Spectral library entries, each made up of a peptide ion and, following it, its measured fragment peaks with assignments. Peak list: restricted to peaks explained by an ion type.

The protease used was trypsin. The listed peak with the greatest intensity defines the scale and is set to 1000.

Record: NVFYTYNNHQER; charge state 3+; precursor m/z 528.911
186.124 -- 1000 "a(2)+"
283.144 -- 392 "internal FY-CO"
120.081 -- 367 "Imm-F"
136.076 -- 350 "Imm-Y"
797.364 -- 314 "y(6)+"
1061.482 -- 277 "y(8)+"
960.427 -- 247 "y(7)+"
175.119 -- 200 "y(1)+"
531.242 -- 197 "y(8)++"
214.119 -- 179 "b(2)+"
569.279 -- 164 "y(4)+"
432.221 -- 136 "y(3)+"
683.320 -- 118 "y(5)+"
311.138 -- 116 "internal FY"
612.772 -- 115 "y(9)++"
686.307 -- 109 "y(10)++"
480.721 -- 88 "y(7)++"
361.187 -- 77 "b(3)+"
ID confidence: almost certain, 99%

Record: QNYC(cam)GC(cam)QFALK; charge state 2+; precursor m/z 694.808
136.076 -- 1000 "Imm-Y"
823.413 -- 768 "y(7)+"
983.446 -- 520 "y(8)+"
147.113 -- 508 "y(1)+"
685.803 -- 380 "precursor-H2O++"
389.146 -- 307 "b(3)-NH3+"
243.109 -- 305 "b(2)+"
129.102 -- 292 "y(1)-H2O+"
1146.514 -- 291 "y(9)+"
130.086 -- 286 "y(1)-NH3+"
260.197 -- 285 "y(2)+"
225.099 -- 254 "b(2)-H2O+"
226.083 -- 248 "b(2)-NH3+"
331.233 -- 226 "y(3)+"
478.303 -- 226 "y(4)+"
406.171 -- 201 "b(3)+"
133.043 -- 195 "Imm-C(cam)"
120.081 -- 191 "Imm-F"
766.389 -- 154 "y(6)+"
606.359 -- 134 "y(5)+"
101.071 -- 130 "a(1)+"
1111.407 -- 56 "b(9)-H2O+"
549.180 -- 53 "b(4)-NH3+"
492.224 -- 43 "y(8)++"
242.186 -- 41 "y(2)-H2O+"
623.224 -- 40 "b(5)+"
ID confidence: almost certain, 99%